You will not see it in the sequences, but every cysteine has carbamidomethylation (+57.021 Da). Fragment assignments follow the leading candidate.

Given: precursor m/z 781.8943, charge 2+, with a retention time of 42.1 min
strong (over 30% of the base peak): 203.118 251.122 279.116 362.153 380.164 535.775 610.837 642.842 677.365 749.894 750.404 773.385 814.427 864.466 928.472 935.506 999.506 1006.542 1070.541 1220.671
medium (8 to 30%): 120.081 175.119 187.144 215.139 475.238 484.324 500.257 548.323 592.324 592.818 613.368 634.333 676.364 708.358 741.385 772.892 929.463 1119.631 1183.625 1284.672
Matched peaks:
175.12	y1
548.32	y4
677.37	y5
814.43	y6
928.47	y7
999.51	y8
500.26	y8++
1070.54	y9
535.78	y9++
1183.63	y10
1284.67	y11
642.84	y11++
708.36	y12++
279.12	b2
380.16	b3
484.32	y4-CH4SO
613.37	y5-CH4SO
864.47	y7-CH4SO
935.51	y8-CH4SO
1006.54	y9-CH4SO
1119.63	y10-CH4SO
1220.67	y11-CH4SO
610.84	y11-CH4SO++
634.33	y11-NH3++
676.36	y12-CH4SO++
362.15	b3-H2O
475.24	b4-H2O
251.12	a2
749.89	p-CH4SO++
772.89	p-H2O++
773.39	p-NH3++
187.14	TL-CO internal
215.14	TL internal
120.08	immonium F
Match: FMTLAANHELM[Oxidation]LR
Confidence in the match: near certain
Also possible: -
Modifications: oxidation on M11
Theoretical neutral mass: 1561.7745 Da
Precursor mass error: -0.3 ppm
Intensity explained: 86%
Backbone bonds with an ion: 10 of 12
Source protein: Coiled-coil domain-containing protein 89 (CCDC89, Q8N998)
Protein positions: 126-138
Species: Homo sapiens
Neutral mass: 1561.774 Da
Order not shown by the fragments: L10-L12

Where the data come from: Material from Homo sapiens was analysed. The proteins had been digested by trypsin. MS/MS fragmentation: HCD.